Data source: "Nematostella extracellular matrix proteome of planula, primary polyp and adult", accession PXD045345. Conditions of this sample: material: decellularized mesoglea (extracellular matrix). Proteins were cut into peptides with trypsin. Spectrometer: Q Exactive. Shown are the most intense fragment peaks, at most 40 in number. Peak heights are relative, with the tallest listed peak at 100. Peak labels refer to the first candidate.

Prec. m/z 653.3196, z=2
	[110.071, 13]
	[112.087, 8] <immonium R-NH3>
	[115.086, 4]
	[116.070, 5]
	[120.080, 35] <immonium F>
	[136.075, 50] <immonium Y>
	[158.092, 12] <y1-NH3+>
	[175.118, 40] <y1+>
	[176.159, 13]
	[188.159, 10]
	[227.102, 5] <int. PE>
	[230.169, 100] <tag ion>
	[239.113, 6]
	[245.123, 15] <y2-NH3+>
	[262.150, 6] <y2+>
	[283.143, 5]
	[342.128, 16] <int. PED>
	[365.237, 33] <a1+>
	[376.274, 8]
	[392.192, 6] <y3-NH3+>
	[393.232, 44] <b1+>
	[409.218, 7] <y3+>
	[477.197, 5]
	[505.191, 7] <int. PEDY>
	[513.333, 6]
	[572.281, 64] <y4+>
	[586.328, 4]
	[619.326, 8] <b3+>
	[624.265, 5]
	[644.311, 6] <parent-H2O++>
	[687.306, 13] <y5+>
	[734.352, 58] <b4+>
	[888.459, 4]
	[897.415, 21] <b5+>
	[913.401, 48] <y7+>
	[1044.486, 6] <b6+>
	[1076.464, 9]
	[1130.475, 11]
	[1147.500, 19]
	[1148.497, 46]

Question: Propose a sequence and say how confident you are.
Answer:
  [+229.1629]-YPEDYFSR, 99%

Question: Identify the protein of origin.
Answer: WASH complex subunit strumpellin (NEMVEDRAFT_v1g105068, A7S567), residues 207 to 214.